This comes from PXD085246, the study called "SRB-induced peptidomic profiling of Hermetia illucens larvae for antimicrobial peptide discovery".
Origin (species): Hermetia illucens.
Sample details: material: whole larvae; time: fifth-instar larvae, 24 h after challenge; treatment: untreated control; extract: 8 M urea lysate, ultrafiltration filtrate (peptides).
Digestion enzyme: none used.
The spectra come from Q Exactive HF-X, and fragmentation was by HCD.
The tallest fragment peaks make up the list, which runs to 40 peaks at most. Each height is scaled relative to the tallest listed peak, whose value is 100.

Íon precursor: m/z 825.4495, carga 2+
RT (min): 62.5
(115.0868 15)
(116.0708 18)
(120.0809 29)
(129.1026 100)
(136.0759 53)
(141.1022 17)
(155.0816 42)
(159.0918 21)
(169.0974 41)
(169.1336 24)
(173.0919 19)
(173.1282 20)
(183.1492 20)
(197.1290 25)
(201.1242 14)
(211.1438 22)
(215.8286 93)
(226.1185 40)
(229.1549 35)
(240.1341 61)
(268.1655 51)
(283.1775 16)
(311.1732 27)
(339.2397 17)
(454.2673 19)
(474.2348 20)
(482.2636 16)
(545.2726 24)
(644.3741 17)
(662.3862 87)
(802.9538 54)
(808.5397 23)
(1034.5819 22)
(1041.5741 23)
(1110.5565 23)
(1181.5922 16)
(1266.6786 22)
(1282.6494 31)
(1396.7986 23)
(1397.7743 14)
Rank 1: APAAYAAPATAIVKTSF - 99%
Mods: none; Elemental formula: C77H120N18O22; Mass error: +1.2 ppm; Share of listed intensity explained: 29%; Neutral mass: 1648.884 Da
Interpreted peaks: 482.2636 [y4], 1034.5819 [y10], 169.0974 [b2], 240.1341 [b3], 311.1732 [b4], 474.2348 [b5], 545.2726 [b6], 1397.7743 [b15], 141.1022 [a2], 283.1775 [a4], 454.2673 [int(PATAI)], 120.0809 [F immonium], 136.0759 [Y immonium]